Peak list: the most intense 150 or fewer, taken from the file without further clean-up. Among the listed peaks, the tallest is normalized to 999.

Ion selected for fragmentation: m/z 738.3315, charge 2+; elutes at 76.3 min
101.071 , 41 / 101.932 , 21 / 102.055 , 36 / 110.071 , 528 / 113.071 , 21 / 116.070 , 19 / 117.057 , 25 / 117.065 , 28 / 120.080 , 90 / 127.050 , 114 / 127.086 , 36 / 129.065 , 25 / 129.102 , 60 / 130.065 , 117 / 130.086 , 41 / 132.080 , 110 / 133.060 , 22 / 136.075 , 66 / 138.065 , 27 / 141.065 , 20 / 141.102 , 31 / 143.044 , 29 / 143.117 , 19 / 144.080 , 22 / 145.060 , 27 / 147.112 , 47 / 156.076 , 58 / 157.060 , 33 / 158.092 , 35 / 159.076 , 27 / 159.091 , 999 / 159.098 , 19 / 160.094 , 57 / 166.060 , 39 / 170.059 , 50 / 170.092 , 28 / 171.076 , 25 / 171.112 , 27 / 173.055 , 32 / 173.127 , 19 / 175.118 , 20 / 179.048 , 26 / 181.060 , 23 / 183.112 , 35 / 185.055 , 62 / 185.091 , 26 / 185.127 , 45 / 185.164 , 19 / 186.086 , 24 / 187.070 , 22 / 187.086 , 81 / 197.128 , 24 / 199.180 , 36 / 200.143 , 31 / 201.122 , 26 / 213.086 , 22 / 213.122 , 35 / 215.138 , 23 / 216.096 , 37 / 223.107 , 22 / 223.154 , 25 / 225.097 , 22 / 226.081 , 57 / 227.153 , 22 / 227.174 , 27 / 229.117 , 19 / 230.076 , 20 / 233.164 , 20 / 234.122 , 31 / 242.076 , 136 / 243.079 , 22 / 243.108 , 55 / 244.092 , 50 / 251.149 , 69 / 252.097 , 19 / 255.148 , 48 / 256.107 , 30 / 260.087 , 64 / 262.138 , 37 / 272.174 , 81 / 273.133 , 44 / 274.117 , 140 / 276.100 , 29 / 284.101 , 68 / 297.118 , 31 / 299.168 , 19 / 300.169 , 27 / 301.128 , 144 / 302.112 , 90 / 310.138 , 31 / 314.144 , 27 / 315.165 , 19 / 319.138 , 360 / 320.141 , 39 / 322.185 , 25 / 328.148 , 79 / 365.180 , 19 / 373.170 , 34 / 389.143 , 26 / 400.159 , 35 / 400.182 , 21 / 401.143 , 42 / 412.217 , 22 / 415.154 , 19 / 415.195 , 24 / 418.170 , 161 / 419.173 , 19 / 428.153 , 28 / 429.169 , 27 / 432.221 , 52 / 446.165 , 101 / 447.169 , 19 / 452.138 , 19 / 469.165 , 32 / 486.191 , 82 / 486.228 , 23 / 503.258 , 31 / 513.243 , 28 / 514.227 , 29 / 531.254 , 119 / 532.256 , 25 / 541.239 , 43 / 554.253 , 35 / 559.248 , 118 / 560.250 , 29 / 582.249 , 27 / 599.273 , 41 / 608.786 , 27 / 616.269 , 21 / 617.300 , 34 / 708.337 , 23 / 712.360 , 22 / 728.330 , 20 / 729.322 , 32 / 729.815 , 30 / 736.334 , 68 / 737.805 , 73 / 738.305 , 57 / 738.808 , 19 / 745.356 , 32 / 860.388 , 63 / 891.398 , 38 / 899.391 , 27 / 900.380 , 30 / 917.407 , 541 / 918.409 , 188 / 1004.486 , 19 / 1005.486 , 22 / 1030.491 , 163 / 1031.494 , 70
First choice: GSDWLGDQNAIHY (confidence 0.99)
PTMs: none
Calculated mass: 1474.6477 Da
Precursor mass error: +0.5 ppm
Explained intensity: 64%
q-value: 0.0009
Measured neutral mass: 1474.648 Da
Peak annotations:
101.071	immonium Q
110.071	immonium H
117.065	a2
127.050	b2-H2O
136.075	immonium Y
143.117	internal-LG-CO
145.060	b2
158.092	internal-NA-CO
159.091	immonium W
160.094	immonium W isotope
171.112	internal-LG
173.055	internal-GD
185.127	internal-AI
186.086	internal-NA
216.096	internal-DQ-CO
223.154	internal-IH-CO
242.076	b3-H2O
243.079	b3-H2O isotope
243.108	internal-QN
244.092	internal-DQ
251.149	internal-IH
260.087	b3
272.174	internal-WL-CO
274.117	internal-DW-CO
299.168	internal-NAI
300.169	internal-WL
301.128	y2-H2O
302.112	internal-DW
314.144	internal-QNA
319.138	y2
320.141	y2 isotope
322.185	internal-AIH
389.143	internal-SDW
415.154	internal-GDQN
415.195	internal-DWL
418.170	a4
419.173	a4 isotope
428.153	b4-H2O
429.169	internal-DQNA
432.221	y3
446.165	b4
447.169	b4 isotope
503.258	y4
531.254	a5
532.256	a5 isotope
541.239	b5-H2O
559.248	b5
560.250	b5 isotope
608.786	y10++
616.269	b6
617.300	y5
728.330	y6-NH3
729.322	p-H2O++
745.356	y6
860.388	y7
899.391	y8-H2O
900.380	y8-NH3
917.407	y8
918.409	y8 isotope
1030.491	y9
1031.494	y9 isotope

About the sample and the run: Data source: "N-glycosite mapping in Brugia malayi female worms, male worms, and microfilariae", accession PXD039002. The sample was prepared from Brugia malayi. The sample: material: microfilariae; time: microfilariae; treatment: PNGase F deglycosylation in 18O water; extract: total tryptic peptides (no enrichment). The proteins were cleaved with trypsin. The mass spectrometer used was Q Exactive, with HCD as the fragmentation method.